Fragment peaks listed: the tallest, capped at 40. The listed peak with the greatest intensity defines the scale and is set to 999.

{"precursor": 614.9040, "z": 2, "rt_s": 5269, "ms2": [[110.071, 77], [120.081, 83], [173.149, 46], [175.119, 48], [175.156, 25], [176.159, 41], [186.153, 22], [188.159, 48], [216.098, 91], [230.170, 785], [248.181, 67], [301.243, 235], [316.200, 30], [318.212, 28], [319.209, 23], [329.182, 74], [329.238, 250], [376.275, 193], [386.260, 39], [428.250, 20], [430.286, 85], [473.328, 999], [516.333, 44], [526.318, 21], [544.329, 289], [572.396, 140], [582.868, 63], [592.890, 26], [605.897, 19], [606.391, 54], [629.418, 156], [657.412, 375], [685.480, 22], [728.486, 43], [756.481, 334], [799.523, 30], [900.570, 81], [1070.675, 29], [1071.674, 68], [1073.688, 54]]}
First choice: [TMT6plex]-VTNIVPK[TMT6plex] 99%
PTMs: a TMT 6/10/11-plex tag on the N-terminus and a TMT 6/10/11-plex tag on K7; Molecular formula: C51[13C]8H103N11[15N]2O14; Monoisotopic mass: 1227.7957 Da; Bond coverage: 6 of 6; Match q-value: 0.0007; Source protein: Dolichyl-diphosphooligosaccharide--protein glycosyltransferase subunit STT3B (Stt3b, Q3TDQ1); Taxon: Mus musculus; Precursor neutral mass: 1227.793 Da; Residues whose order the peaks leave open: none
Labelled peaks:
ion	m/z
y2	473.33
tag ion	230.17
b4	657.41
b5	756.48
b3	544.33
b1	329.24
a1	301.24
y1	376.28
a4	629.42
y3	572.40
internal TN	216.10
b2	430.29
y6	900.57
internal TNI	329.18
precursor-NH3++	606.39
a3	516.33
a5	728.49
y5	799.52
y4	685.48
b3-H2O	526.32
internal TNIV	428.25
precursor-H2O++	605.90

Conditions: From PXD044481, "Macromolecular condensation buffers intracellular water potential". Sample source (organism): Mus musculus. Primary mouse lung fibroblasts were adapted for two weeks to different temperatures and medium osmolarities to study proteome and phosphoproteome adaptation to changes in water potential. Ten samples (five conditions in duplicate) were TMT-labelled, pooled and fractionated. Recorded for this sample: material: primary lung fibroblasts; tmt channels: control, hypoosmotic, hyperosmotic, low temperature, high temperature (duplicates) mixed in one run. The proteins underwent trypsin digestion. Data were collected with HCD fragmentation on Q Exactive.